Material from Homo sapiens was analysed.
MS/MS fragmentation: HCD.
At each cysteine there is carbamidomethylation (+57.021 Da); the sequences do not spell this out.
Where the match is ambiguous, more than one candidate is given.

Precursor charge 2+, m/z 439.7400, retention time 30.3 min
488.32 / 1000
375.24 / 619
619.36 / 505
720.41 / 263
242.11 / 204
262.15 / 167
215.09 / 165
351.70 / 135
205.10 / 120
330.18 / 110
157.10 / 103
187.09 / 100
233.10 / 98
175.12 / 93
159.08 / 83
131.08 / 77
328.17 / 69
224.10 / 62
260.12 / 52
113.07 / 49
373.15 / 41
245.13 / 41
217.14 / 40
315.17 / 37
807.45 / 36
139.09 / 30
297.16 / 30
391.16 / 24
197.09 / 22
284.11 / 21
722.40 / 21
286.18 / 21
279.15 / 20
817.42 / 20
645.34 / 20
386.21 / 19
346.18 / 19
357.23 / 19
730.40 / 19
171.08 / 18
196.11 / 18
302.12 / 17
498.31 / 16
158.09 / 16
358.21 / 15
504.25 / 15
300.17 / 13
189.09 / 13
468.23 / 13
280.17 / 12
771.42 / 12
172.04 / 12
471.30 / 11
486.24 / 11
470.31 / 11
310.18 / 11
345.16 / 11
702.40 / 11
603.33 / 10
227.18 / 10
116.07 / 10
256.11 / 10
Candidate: ASTMIISR
Reliability: 90%
Modifications: none | Molecular formula: C36H67N11O12S | Bond coverage: 7 of 7 | From protein: Trafficking protein particle complex subunit 11 (TRAPPC11, Q7Z392) | Protein positions: 743-750 | Neutral mass: 877.465 Da | Order taken from the database: none
Peak assignments:
175.12,y1
262.15,y2
375.24,y3
488.32,y4
619.36,y5
310.18,y5^2
720.41,y6
807.45,y7
159.08,b2
260.12,b3
391.16,b4
504.25,b5
158.09,y1-NH3
245.13,y2-NH3
357.23,y3-H2O
358.21,y3-NH3
470.31,y4-H2O
471.30,y4-NH3
702.40,y6-H2O
351.70,y6-H2O^2
242.11,b3-H2O
373.15,b4-H2O
486.24,b5-H2O
131.08,a2
171.08,int(ST-H2O)
189.09,int(ST)
205.10,int(TM-CO)
215.09,int(TM-H2O)
227.18,int(II)
233.10,int(TM)
328.17,int(TMI-H2O)
346.18,int(TMI)